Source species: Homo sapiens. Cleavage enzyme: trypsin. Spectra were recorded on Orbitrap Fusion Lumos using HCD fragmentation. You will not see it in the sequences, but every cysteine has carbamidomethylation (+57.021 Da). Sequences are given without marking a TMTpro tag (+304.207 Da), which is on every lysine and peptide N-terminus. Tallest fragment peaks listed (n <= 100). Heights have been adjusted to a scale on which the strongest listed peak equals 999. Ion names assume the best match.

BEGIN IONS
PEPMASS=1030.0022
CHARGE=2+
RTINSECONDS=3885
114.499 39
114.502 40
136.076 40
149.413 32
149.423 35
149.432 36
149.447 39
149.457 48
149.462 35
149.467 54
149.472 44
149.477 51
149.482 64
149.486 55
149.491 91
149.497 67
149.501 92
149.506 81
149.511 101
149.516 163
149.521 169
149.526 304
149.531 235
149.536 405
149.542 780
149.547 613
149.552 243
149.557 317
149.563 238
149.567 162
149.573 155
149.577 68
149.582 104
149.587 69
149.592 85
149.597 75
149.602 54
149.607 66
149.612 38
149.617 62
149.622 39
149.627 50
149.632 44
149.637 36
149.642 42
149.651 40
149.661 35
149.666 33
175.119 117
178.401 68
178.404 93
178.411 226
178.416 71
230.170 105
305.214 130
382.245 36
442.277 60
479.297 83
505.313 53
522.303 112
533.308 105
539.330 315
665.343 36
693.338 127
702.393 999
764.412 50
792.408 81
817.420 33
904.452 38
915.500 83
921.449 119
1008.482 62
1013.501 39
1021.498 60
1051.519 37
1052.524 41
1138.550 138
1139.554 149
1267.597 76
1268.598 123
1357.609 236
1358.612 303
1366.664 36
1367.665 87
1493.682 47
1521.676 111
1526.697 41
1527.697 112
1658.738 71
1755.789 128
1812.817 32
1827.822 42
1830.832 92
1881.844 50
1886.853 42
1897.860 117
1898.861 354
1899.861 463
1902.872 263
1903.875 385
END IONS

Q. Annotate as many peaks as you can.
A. 175.119 -> y1, 442.277 -> y4, 539.330 -> y5, 702.393 -> y6, 817.420 -> y7, 904.452 -> y8, 1051.519 -> y9, 1138.550 -> y10, 1267.597 -> y11, 1366.664 -> y12, 1526.697 -> y13, 533.308 -> b2, 693.338 -> b3, 792.408 -> b4, 921.449 -> b5, 1008.482 -> b6, 1357.609 -> b9, 522.303 -> y5-NH3, 505.313 -> a2, 665.343 -> a3, 764.412 -> a4, 136.076 -> imm. Y, 305.214 -> cleaved tag, 1052.524 -> y9 isotope, 1139.554 -> y10 isotope, 1358.612 -> b9 isotope

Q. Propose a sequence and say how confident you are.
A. PMCVESFSDYPPLGR
Match confidence: 99%
Alternative assignments: none found